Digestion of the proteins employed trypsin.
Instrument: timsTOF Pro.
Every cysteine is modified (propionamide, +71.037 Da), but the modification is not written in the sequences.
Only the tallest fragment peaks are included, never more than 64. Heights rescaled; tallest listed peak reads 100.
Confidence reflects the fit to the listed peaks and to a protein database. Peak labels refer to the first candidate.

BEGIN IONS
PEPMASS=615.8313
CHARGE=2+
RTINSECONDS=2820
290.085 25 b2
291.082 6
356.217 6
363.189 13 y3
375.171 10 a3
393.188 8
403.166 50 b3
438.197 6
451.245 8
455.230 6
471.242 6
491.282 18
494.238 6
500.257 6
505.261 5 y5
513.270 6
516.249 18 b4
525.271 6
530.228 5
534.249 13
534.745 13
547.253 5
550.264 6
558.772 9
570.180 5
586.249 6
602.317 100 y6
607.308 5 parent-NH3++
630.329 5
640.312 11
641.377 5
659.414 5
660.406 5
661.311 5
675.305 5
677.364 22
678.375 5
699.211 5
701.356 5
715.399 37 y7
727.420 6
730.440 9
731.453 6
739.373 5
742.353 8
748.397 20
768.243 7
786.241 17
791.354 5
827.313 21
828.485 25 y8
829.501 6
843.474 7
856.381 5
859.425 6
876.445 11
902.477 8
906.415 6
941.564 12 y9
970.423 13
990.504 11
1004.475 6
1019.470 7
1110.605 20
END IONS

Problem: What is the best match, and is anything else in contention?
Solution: CDILIPAASEK
Probability: 0.99

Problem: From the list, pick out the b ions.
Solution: b2, b3 and b4.